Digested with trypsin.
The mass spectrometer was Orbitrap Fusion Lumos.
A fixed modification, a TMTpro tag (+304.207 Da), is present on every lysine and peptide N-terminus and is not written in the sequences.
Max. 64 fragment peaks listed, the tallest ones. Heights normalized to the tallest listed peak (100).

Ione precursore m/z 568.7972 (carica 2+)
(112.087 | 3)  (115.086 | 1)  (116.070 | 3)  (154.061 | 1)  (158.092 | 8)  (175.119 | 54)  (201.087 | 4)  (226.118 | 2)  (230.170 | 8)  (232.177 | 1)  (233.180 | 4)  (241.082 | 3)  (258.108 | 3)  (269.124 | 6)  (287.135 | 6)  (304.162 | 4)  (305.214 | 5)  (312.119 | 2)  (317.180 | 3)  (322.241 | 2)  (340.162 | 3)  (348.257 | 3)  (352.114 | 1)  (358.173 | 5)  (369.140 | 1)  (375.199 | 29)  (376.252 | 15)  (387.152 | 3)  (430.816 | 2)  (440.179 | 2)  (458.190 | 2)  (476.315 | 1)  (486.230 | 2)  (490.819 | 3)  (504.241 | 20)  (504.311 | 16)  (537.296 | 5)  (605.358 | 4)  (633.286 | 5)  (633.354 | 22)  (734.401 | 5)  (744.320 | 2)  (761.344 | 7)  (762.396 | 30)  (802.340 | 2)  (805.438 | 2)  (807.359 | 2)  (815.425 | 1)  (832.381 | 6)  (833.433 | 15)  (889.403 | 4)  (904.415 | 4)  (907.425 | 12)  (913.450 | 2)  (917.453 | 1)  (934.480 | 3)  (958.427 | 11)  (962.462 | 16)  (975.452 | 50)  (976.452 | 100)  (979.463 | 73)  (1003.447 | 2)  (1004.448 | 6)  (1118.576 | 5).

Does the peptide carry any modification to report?
Modifications to report: none.

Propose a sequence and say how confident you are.
AQEEAER
Match probability: 99%
Close rivals: -

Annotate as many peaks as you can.
  175.12 y1+
  762.40 b4+
  375.20 y3+
  633.35 b3+
  504.24 y4+
  504.31 b2+
  833.43 b5+
  376.25 b1+
  158.09 y1-NH3+
  761.34 y6+
  287.14 y2-NH3+
  358.17 y3-NH3+
  734.40 a4+
  633.29 y5+
  305.21 cleaved tag
  201.09 EA internal
  605.36 a3+
  304.16 y2+
  112.09 imm(R-NH3)
  258.11 QE internal
  348.26 a1+
  387.15 QEE internal
  805.44 a5+
  744.32 y6-NH3+
  458.19 QEEA internal
  486.23 y4-H2O+
  815.43 b5-H2O+
  369.14 QEE-H2O internal
  476.32 a2+

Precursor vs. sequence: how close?
Calculated m/z 568.7970 implies an error of +0.4 ppm.

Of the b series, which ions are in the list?
b1, b2, b3, b4 and b5.